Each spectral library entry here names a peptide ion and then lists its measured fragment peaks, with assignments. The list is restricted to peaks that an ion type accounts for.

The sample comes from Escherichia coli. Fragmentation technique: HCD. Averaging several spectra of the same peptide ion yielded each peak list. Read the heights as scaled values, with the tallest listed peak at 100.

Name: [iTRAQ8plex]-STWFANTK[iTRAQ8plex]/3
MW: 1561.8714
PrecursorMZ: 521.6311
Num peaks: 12
159.09 100 imm. W
305.21 43 whole tag
392.24 29 b1
451.32 81 y1
475.28 38 b2-H2O
493.29 54 b2
552.37 21 y2
651.38 27 a3
661.36 17 b3-H2O
666.41 17 y3
679.37 48 b3
826.44 16 b4
Est. probability: 99%

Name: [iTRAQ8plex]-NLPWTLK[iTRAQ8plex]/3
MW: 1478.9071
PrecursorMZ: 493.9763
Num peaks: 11
159.09 10 imm. W
256.15 12 internal PW-CO
284.14 14 internal PW
305.21 12 whole tag
391.26 6 a1
419.26 100 b1
451.32 70 y1
504.35 26 a2
532.34 63 b2
564.40 25 y2
665.45 15 y3
Est. probability: 99%

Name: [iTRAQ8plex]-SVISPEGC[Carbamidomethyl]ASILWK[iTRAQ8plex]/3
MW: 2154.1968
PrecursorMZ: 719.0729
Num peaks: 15
102.06 27 imm. E
133.04 23 imm. C(cam)
159.09 34 imm. W
284.13 16 internal PEG
305.21 35 whole tag
392.24 21 b1
451.32 100 y1
491.31 38 b2
637.40 87 y2
673.42 25 b4-H2O
691.43 83 b4
750.49 41 y3
917.53 19 b6
974.55 19 b7
1274.64 24 b10-H2O
Est. probability: 99%